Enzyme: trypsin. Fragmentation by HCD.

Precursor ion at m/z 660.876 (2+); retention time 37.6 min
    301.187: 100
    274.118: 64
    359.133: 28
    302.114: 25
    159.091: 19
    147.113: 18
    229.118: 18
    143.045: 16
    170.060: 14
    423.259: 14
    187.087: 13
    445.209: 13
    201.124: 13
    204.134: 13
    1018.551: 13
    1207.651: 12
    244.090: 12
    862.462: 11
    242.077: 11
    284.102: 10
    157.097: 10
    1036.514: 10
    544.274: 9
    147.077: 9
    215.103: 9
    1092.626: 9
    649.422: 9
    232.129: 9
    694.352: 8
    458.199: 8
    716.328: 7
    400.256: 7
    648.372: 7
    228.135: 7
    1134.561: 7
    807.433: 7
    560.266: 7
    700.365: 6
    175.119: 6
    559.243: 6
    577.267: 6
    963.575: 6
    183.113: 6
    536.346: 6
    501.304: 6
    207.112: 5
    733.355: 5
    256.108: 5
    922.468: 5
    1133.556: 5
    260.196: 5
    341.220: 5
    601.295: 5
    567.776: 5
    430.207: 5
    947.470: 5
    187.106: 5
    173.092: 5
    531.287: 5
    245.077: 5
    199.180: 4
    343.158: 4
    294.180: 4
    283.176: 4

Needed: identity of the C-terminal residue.
K, lysine.

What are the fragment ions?
y1 at 147.113, y2 at 260.196, y3 at 423.259, y4 at 536.346, y5 at 649.422, y8 at 963.575, y9 at 1092.626, y10 at 1207.651, b2 at 229.118, b5 at 559.243, a2 at 201.124

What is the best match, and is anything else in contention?
IDESNLLIYLK, probability 99%
Probably co-isolated: DWGVDVFTVPGK (2+), giving y2 at 204.134, y3 at 301.187, b2 at 302.114, b3 at 359.133, y4 at 400.256, b4 at 458.199, y5 at 501.304, y6 at 648.372, y8 at 862.462, y10 at 1018.551